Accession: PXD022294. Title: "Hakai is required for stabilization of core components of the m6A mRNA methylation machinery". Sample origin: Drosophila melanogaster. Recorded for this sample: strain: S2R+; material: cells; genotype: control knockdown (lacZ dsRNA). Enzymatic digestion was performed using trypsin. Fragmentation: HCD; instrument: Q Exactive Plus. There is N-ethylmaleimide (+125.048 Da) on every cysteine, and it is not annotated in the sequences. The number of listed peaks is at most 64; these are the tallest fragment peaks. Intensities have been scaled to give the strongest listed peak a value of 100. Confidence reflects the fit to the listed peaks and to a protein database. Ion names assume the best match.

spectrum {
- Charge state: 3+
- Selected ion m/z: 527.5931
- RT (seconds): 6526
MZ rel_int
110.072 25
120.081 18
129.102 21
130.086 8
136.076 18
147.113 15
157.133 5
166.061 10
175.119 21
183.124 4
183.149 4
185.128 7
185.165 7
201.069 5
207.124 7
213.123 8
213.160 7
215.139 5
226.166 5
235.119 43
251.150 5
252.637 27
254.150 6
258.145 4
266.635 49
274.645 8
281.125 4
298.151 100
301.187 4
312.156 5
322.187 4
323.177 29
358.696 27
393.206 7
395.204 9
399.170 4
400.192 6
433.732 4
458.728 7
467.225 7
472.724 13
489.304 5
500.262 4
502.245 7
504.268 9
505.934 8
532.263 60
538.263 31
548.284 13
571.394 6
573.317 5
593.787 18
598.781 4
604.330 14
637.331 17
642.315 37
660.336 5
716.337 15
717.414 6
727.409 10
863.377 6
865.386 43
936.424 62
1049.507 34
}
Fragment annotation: 110.072 -> imm. H, 136.076 -> imm. Y, 157.133 -> int LA-CO, 175.119 -> y1, 183.124 -> b1, 185.128 -> int LA, 207.124 -> int PH-CO, 235.119 -> int PH, 251.150 -> int HL, 266.635 -> b4^2+, 281.125 -> b2-NH3, 298.151 -> b2, 322.187 -> int HLA, 323.177 -> b5^2+, 358.696 -> b6^2+, 395.204 -> b3, 399.170 -> int ACV, 467.225 -> y3, 472.724 -> b7^2+, 504.268 -> a4, 532.263 -> b4, 538.263 -> y4, 593.787 -> y9^2+, 637.331 -> y5, 642.315 -> y10^2+, 865.386 -> y6, 936.424 -> y7, 1049.507 -> y8
Sequence: [Delta:H(2)C(2)]-RDPHLACVAYER (prob. 0.85)
Theoretical neutral mass: 1579.7565 Da; Matched intensity: 70%; Bond coverage: 10 of 11; Protein match: Clathrin heavy chain (Chc, P29742); Species: Drosophila melanogaster; Measured neutral mass: 1579.757 Da